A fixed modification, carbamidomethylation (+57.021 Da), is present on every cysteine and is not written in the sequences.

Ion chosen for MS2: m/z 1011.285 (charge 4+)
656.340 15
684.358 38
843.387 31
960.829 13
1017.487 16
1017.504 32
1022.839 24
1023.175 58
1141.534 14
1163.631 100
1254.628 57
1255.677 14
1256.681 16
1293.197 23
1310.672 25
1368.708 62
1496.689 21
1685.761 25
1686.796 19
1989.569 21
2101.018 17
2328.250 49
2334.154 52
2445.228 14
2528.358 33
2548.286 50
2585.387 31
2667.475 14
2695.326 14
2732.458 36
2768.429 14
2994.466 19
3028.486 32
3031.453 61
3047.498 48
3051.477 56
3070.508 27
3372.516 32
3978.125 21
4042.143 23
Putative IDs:
* IFDESGKLILSAPLGSNKTEINLSGFM[Oxidation]PGSYIVAVETK [0.60]
Peak labels: 1163.631 (y11) | 1310.672 (y12) | 2768.429 (y26) | 2328.250 (b22) | 2528.358 (b24) | 2585.387 (b25) | 1293.197 (b25++) | 2732.458 (b26) | 1256.681 (b12-H2O) | 1255.677 (b24-H2O++)

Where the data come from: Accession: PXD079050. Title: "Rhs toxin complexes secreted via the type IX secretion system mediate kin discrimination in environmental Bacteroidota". Species: Chryseobacterium nematophagum. Sample details: material: culture supernatant (secreted proteins); genotype: wild type; time: overnight culture; extract: TCA precipitation. Digested with trypsin. Analysis was carried out on timsTOF HT.